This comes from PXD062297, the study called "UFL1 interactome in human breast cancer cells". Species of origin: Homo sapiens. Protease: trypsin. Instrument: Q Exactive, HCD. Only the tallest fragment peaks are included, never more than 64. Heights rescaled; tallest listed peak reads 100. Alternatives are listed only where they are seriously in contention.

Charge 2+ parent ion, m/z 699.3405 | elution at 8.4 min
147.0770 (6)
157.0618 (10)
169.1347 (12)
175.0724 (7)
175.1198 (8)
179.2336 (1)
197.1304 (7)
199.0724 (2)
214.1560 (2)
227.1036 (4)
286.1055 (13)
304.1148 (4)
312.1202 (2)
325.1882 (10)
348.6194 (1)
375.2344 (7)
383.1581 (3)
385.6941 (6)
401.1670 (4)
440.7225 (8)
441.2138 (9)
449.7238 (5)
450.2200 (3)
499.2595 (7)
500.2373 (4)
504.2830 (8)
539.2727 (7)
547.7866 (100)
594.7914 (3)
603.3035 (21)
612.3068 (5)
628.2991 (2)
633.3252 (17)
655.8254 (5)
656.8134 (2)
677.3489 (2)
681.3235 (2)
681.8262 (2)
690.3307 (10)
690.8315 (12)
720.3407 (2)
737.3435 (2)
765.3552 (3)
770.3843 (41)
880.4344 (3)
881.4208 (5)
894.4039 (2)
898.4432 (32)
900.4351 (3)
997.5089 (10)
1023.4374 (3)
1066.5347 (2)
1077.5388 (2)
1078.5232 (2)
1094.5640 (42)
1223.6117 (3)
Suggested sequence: SSEPVQHEESIR - 99%
Molecular formula: C57H92N18O23; Precursor mass error: +5.8 ppm; Bond coverage: 10 of 11; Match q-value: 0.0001; Protein match: Tight junction protein 2 (TJP2, Q9UDY2); Protein positions: 952-963; Order not shown by the fragments: S10-I11
Fragment assignments: a2 147.0770, b2-H2O 157.0618, internal PV-CO 169.1347, b2 175.0724, y1 175.1198, internal PV 197.1304, internal EP 227.1036, b3-H2O 286.1055, b3 304.1148, internal PVQ 325.1882, y3 375.2344, b4-H2O 383.1581, y6^2 385.6941, b4 401.1670, y7-H2O^2 440.7225, y7-NH3^2 441.2138, y7^2 449.7238, y8^2 499.2595, b5 500.2373, y4 504.2830, y9-NH3^2 539.2727, y9^2 547.7866, y10-H2O^2 603.3035, y10^2 612.3068, b6 628.2991, y5 633.3252, y11^2 655.8254, parent-H2O^2 690.3307, parent-NH3^2 690.8315, b7 765.3552, y6 770.3843, y7-H2O 880.4344, y7-NH3 881.4208, b8 894.4039, y7 898.4432, y8 997.5089, b9 1023.4374, y9-NH3 1077.5388, y9 1094.5640, y10 1223.6117